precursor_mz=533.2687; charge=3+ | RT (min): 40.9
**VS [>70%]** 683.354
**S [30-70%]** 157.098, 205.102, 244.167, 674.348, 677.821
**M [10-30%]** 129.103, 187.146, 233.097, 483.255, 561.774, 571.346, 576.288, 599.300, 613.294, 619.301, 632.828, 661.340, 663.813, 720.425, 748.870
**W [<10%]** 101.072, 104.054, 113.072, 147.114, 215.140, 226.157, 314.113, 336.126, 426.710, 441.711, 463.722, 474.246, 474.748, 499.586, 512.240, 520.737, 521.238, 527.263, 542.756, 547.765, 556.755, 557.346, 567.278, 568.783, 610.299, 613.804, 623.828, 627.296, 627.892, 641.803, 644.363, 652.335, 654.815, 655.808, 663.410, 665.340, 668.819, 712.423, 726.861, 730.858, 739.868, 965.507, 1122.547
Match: no reliable match
Measured neutral mass: 1596.784 Da

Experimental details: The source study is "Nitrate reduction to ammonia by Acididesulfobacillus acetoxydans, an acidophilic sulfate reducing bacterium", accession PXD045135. The sample was sourced from Acididesulfobacillus acetoxydans. The sample: strain: DSM 29876; material: cells; medium: anoxic basal medium with glycerol and yeast extract; time: mid-exponential phase; treatment: sulfate as electron acceptor (20 mM sulfate). Digestion enzyme: trypsin. Precursors were fragmented using HCD; instrument: Orbitrap Exploris 480.